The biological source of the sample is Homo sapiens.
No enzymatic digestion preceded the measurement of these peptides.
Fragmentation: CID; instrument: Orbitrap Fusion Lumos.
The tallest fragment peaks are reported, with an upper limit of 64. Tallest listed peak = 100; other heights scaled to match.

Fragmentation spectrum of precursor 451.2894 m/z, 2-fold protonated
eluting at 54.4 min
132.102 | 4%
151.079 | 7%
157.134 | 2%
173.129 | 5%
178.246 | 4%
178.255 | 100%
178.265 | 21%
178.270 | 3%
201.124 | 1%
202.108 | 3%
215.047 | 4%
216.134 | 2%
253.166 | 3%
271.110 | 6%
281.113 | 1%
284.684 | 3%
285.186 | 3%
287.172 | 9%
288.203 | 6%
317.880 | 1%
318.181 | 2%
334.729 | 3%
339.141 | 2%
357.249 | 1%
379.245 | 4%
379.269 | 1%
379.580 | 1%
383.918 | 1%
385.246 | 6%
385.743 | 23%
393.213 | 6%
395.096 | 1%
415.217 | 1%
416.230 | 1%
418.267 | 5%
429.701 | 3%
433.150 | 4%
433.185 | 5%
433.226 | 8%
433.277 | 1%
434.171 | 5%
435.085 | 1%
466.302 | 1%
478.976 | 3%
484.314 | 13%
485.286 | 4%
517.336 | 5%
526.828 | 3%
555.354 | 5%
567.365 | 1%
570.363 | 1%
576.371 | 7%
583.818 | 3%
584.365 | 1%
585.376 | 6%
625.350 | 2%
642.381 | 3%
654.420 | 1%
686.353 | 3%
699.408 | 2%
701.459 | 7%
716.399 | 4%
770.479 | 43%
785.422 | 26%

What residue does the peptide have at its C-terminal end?
That is leucine or isoleucine (L/I).

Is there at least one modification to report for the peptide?
None to report.

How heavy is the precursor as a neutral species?
That works out to 900.564 Da: (m/z − 1.00728) × 2.

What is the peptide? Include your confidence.
SLALVASKL - 99%

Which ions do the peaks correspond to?
132.102 y1, 418.267 y4, 517.336 y5, 701.459 y7, 201.124 b2, 385.246 b4, 484.314 b5, 555.354 b6, 642.381 b7, 770.479 b8, 385.743 b8(2+), 466.302 b5-18, 173.129 a2, 357.249 a4, 287.172 int ASK

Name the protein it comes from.
GEM-interacting protein (GMIP, Q9P107), residues 886 to 894.

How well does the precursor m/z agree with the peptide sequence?
Calc. m/z 451.2895, error -0.2 ppm.

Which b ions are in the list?
b2, b4, b5, b6, b7 and b8.

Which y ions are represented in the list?
y1, y4, y5 and y7.